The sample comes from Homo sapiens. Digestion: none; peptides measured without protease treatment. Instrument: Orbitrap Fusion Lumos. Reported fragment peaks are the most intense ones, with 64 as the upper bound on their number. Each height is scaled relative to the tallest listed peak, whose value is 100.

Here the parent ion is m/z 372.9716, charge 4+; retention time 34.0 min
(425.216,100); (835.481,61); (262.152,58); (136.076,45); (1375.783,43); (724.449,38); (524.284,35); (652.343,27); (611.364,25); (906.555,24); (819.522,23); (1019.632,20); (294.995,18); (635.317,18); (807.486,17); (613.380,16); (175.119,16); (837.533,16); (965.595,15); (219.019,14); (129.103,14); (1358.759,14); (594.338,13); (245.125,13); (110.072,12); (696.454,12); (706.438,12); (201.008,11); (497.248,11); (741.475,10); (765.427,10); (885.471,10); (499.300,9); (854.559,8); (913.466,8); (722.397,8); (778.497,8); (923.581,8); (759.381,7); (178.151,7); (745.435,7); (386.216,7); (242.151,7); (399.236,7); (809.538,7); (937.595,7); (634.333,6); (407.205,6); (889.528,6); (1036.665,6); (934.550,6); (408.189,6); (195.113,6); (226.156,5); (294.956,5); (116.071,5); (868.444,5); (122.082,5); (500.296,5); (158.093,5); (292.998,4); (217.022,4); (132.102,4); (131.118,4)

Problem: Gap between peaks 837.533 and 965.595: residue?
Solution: The gap comes to 128.062. The residue that fits is glutamine (Q), residue mass 128.059.

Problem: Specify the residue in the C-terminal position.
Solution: Arginine (R).

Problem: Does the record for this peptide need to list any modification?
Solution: No reportable modification.

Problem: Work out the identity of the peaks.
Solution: y1+ 175.119; y2+ 262.152; y3+ 425.216; y4+ 524.284; y5+ 652.343; y6+ 765.427; y11+ 1375.783; b2+ 242.151; b4+ 499.300; b6+ 724.449; b7+ 837.533; b8+ 965.595; y1-NH3+ 158.093; y2-NH3+ 245.125; y3-H2O+ 407.205; y3-NH3+ 408.189; y5-H2O+ 634.333; y5-NH3+ 635.317; y11-NH3+ 1358.759; b6-H2O+ 706.438; b7-H2O+ 819.522; a6+ 696.454; a7+ 809.538; a8+ 937.595; int PK 226.156; int QRT 386.216; imm Y 136.076

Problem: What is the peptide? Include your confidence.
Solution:
1. IQRTPKIQVYSR (confident, 99%)

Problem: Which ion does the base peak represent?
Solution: The peak at m/z 425.216 belongs to y3+, i.e. the last 3 residues (YSR), charge 1+.

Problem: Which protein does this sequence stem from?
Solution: Beta-2-microglobulin (B2M, P61769), residues 21 to 32.

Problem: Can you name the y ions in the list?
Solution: y1, y2, y3, y4, y5, y6 and y11.